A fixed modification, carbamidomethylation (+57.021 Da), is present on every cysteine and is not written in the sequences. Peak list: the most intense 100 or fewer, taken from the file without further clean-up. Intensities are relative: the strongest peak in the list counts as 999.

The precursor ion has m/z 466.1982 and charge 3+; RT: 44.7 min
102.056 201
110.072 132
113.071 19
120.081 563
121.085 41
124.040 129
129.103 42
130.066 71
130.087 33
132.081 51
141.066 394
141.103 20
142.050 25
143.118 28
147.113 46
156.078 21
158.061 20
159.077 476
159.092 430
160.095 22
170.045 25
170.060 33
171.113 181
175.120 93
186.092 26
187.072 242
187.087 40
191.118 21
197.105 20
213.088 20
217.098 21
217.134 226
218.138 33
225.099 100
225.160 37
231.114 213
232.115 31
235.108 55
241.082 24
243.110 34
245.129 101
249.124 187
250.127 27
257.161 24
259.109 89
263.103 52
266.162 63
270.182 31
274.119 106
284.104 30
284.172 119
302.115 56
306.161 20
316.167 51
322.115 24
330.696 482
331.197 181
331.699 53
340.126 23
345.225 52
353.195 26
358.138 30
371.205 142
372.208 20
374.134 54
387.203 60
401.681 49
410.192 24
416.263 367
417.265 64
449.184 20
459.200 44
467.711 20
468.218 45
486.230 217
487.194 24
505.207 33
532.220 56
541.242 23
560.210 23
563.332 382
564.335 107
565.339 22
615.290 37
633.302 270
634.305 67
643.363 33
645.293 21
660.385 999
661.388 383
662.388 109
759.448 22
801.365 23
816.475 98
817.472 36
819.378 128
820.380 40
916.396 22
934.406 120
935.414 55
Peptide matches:
- GEEFDWFDSHK (near certain, 99%)
Formula: C64H81N15O21; Precursor mass error: -0.3 ppm; Share of listed intensity explained: 37%; Bond coverage: 9 of 10; Observed mass: 1395.573 Da; Residues whose order the peaks leave open: G1-E2
Interpreted peaks:
120.081 Imm-F
159.077 a2
159.092 Imm-W
633.302 y5
187.072 b2
486.230 y4
102.056 Imm-E
371.205 y3
110.072 Imm-H
819.378 y6
934.406 y7
284.172 y2
634.305 y5 iso1
266.162 y2-H2O
235.108 y4-NH3 2+
935.414 y7 iso1
401.681 y6-NH3 2+
147.113 y1
468.218 y4-H2O
129.103 y1-H2O
121.085 Imm-F iso1
820.380 y6 iso1
615.290 y5-H2O
130.087 y1-NH3
353.195 y3-H2O
410.192 y6 2+
322.115 internal DSH-H2O
487.194 internal FDSH
340.126 internal DSH
801.365 y6-H2O
541.242 y8 2+
916.396 y7-H2O
160.095 Imm-W iso1
449.184 internal FDW
372.208 y3 iso1

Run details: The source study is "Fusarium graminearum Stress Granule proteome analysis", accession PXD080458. The material is from Fusarium graminearum. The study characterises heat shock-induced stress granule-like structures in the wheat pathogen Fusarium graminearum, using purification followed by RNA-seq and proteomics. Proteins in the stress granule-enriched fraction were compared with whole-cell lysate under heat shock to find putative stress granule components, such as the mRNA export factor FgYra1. Sample details: extract: stress granule-enriched fraction. Digestion: trypsin. The instrument was Q Exactive.